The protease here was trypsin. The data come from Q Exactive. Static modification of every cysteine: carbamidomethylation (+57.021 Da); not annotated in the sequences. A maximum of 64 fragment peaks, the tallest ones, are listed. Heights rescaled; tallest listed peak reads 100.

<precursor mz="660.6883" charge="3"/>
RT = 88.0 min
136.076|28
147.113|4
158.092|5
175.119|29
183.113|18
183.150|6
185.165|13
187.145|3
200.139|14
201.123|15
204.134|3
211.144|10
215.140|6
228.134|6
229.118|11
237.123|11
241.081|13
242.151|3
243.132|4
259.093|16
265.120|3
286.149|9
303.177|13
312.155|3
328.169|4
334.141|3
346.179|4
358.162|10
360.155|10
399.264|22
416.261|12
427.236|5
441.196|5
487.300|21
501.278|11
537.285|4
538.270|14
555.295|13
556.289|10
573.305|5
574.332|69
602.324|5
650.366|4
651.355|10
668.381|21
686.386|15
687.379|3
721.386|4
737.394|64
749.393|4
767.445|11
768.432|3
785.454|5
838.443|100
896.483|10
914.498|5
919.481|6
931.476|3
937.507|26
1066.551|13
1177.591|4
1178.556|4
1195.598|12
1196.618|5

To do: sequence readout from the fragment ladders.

The 3+ precursor at m/z 660.6883 corresponds to a neutral mass of 1979.043 Da.

y series read C-terminus first; origin at water plus a proton (19.018):
y1 175.119: +156.101 = R
y2 303.177: +128.058 = Q
y3 416.261: +113.084 = L/I
y4 487.300: +71.039 = A
y5 574.332: +87.032 = S
y6 737.394: +163.062 = Y
y7 838.443: +101.049 = T
y8 937.507: +99.064 = V
y9 1066.551: +129.044 = E
y10 1195.598: +129.047 = E
Last y ion to MH+: 784.45 = residues not identified by this step

For the b series, read from the N-terminus and start from a proton (1.007):
b2 228.134: +227.127 = possibly A + R, or L/I + N, or Q + V
b 573.305: +345.171 = residues not identified by this step
b 686.386: +113.081 = L/I
b 785.454: +99.068 = V
b 914.498: +129.044 = E

Partial sequence: (227.127 Da)(345.171 Da)LVEEVTYSALQR. I and L are not distinguished.

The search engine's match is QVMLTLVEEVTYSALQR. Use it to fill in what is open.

The gap of 227.127 is QV, calculated 227.127.
The gap of 345.171 is MLT, calculated 345.172.
The whole peptide comes to 1979.040 Da, against 1979.043 measured.

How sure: almost certain
Labelled peaks: 175.119 y1, 303.177 y2, 416.261 y3, 487.300 y4, 574.332 y5, 737.394 y6, 838.443 y7, 937.507 y8, 1066.551 y9, 1195.598 y10, 228.134 b2, 573.305 b5, 686.386 b6, 785.454 b7, 914.498 b8, 158.092 y1-NH3, 286.149 y2-NH3, 1177.591 y10-H2O, 1178.556 y10-NH3, 555.295 b5-H2O, 668.381 b6-H2O, 767.445 b7-H2O, 768.432 b7-NH3, 896.483 b8-H2O, 200.139 a2, 183.113 int(VT-H2O), 187.145 int(LT-CO), 201.123 int(VT), 215.140 int(LT), 229.118 int(VE), 237.123 int(TY-CO), 241.081 int(EE-H2O), 242.151 int(LQ), 259.093 int(EE), 265.120 int(TY), 328.169 int(MLT-H2O), 346.179 int(MLT), 358.162 int(VEE), 136.076 Y immonium